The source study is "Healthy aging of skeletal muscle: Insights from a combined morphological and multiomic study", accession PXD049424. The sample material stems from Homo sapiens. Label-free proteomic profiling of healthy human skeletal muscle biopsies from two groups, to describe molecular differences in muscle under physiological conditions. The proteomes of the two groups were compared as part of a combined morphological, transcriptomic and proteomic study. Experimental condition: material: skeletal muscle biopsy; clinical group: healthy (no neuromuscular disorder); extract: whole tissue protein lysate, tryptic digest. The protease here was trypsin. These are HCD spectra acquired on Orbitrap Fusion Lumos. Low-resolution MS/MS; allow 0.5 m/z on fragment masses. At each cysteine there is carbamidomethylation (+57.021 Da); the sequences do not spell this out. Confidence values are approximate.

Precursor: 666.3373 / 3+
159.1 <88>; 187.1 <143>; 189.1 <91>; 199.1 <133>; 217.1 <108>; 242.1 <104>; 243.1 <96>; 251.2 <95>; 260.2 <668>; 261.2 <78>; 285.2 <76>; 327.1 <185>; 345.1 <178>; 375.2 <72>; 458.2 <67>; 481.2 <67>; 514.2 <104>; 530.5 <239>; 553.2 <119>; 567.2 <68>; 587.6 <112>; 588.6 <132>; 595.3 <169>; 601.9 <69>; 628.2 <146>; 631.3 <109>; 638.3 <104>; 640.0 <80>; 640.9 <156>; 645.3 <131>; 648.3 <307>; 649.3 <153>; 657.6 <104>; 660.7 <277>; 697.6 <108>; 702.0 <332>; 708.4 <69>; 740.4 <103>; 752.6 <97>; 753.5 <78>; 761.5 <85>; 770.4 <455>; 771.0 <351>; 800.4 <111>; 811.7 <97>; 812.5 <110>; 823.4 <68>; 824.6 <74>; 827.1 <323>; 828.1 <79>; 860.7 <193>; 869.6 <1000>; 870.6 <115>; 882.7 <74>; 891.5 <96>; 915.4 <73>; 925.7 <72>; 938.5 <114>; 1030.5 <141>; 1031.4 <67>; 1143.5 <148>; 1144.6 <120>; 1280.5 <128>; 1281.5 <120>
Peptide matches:
#1 DTQIHLDDALRSQEDLK (0.50)
#2 DTQLHLDDALRSQEDLK (0.50)
Measured neutral mass: 1995.990 Da
Annotated peaks (best match): a2 = 189.1, b2-H2O = 199.1, b2 = 217.1, y2-H2O = 242.1, y2 = 260.2, b3-H2O = 327.1, b3 = 345.1, y3 = 375.2, b4 = 458.2, y13³⁺ = 514.2, y9²⁺ = 530.5, a5 = 567.2, y10²⁺ = 587.6, b5 = 595.3, y16³⁺ = 628.2, b11²⁺ = 640.0, y11²⁺ = 645.3, precursor-H2O³⁺ = 660.7, y12²⁺ = 702.0, b6 = 708.4, y13-H2O²⁺ = 761.5, y13²⁺ = 770.4, b14²⁺ = 811.7, b7 = 823.4, y14²⁺ = 827.1, b15-H2O²⁺ = 860.7, b15²⁺ = 869.6, b8 = 938.5